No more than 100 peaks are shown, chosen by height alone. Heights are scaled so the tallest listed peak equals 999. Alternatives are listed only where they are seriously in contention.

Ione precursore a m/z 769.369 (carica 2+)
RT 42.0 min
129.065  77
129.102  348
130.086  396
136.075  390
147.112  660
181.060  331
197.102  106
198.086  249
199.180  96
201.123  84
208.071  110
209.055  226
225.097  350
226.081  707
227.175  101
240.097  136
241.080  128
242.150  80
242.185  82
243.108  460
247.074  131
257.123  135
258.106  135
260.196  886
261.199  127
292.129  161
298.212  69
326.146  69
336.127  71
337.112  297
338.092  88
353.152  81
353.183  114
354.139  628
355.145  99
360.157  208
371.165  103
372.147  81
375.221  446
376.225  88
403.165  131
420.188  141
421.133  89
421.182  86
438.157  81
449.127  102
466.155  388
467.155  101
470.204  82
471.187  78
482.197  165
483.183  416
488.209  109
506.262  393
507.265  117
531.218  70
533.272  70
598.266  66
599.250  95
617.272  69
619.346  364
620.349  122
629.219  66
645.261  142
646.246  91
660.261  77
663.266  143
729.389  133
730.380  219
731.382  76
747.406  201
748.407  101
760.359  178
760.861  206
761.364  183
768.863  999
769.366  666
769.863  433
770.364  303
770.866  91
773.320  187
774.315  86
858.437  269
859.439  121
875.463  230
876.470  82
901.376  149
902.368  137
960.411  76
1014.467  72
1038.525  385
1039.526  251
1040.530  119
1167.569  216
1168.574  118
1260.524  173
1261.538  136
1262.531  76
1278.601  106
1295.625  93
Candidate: QNQEYQQLMDIK (99%)
PTMs: none | Chemical formula: C65H104N18O23S | Monoisotopic mass: 1536.7242 Da | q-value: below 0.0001 | Precursor neutral mass: 1536.723 Da
Fragment annotation:
129.102 → y1-H2O
130.086 → y1-NH3
136.075 → imm Y
147.112 → y1
225.097 → b2-H2O
226.081 → b2-NH3
240.097 → internal QE-H2O
242.150 → internal QL
242.185 → y2-H2O
243.108 → b2
247.074 → internal MD
257.123 → internal QQ
258.106 → internal QE
260.196 → y2
261.199 → y2+i
292.129 → internal YQ
353.152 → b3-H2O
354.139 → b3-NH3
355.145 → b3-NH3+i
360.157 → internal LMD
371.165 → b3
372.147 → internal NQE
375.221 → y3
376.225 → y3+i
420.188 → internal YQQ
482.197 → b4-H2O
483.183 → b4-NH3
506.262 → y4
507.265 → y4+i
533.272 → internal YQQL
619.346 → y5
620.349 → y5+i
645.261 → b5-H2O
646.246 → b5-NH3
663.266 → b5
729.389 → y6-H2O
730.380 → y6-NH3
731.382 → y6-NH3+i
747.406 → y6
748.407 → y6+i
760.359 → prec-H2O²⁺
760.861 → prec-H2O²⁺+i
761.364 → prec-H2O²⁺+2i
769.366 → prec²⁺
769.863 → prec²⁺+i
770.364 → prec²⁺+2i
770.866 → prec²⁺+3i
773.320 → b6-H2O
858.437 → y7-NH3
859.439 → y7-NH3+i
875.463 → y7
876.470 → y7+i
901.376 → b7-H2O
902.368 → b7-NH3
1014.467 → b8-H2O
1038.525 → y8
1039.526 → y8+i
1040.530 → y8+2i
1167.569 → y9
1168.574 → y9+i
1260.524 → b10-H2O
1261.538 → b10-H2O+i
1262.531 → b10-H2O+2i
1278.601 → y10-NH3
1295.625 → y10

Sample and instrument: Taxon: Canis lupus familiaris. Recorded for this sample: strain: MDCK; material: cells; genotype: FLAG-tagged ASK1 stable expression with tetracycline-inducible Scrib shRNA; extract: biotin switch, anti-FLAG immunoprecipitation of ASK1, trypsin digest. Digestion enzyme: trypsin. Instrument: Q Exactive.